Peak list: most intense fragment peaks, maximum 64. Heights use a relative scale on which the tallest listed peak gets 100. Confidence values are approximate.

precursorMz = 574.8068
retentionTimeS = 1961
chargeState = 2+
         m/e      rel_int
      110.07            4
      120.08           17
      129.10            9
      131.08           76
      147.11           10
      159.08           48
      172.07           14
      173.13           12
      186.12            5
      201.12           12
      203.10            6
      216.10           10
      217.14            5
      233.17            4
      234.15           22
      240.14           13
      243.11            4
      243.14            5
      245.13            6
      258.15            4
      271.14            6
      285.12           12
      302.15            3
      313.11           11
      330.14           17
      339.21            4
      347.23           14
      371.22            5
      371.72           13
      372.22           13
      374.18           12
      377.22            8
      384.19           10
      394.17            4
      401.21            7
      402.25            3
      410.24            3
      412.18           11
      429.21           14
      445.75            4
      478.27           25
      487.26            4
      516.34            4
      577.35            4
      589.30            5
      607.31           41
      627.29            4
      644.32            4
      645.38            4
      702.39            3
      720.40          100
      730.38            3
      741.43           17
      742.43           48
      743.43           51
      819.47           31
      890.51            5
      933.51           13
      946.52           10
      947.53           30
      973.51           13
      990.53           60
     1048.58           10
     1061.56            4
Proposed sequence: SAGNVLEMLSK, 99%
Modifications: none
Theoretical neutral mass: 1147.5907 Da
Precursor mass error: +7.3 ppm
Explained intensity: 65%
Backbone bonds with an ion: 10 of 10
From protein: Proteasome assembly chaperone family protein (MMP1611, Q6LWU3)
Position in protein: 195-205
Protein's organism: Methanococcus maripaludis
Assignments: [(147.11, "y1 +K"), (234.15, "y2 +S"), (347.23, "y3 +L"), (478.27, "y4 +M"), (607.31, "y5 +E"), (720.40, "y6 +L"), (819.47, "y7 +V"), (410.24, "y7++"), (933.51, "y8 +N"), (990.53, "y9 +G"), (1061.56, "y10 +A"), (159.08, "b2 +SA"), (216.10, "b3 +G"), (330.14, "b4 +N"), (429.21, "b5 +V"), (129.10, "y1-H2O"), (589.30, "y5-H2O"), (702.39, "y6-H2O"), (973.51, "y9-NH3"), (487.26, "y9-NH3++"), (313.11, "b4-NH3"), (412.18, "b5-NH3"), (131.08, "a2"), (302.15, "a4"), (401.21, "a5"), (172.07, "internal GN"), (173.13, "internal LS-CO"), (201.12, "internal LS"), (243.11, "internal AGN"), (243.14, "internal LE"), (271.14, "internal GNV"), (374.18, "internal LEM")]

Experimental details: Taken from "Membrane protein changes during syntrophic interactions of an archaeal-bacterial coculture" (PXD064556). Organisms in this study: Nitratidesulfovibrio vulgaris str. Hildenborough and Methanococcus maripaludis S2. Conditions of this sample: material: whole cells; medium: CCMA medium, anaerobic, 37 °C; time: stationary phase. The enzyme used for digestion was trypsin. The mass spectrometer used was Orbitrap Exploris 480, with HCD as the fragmentation method.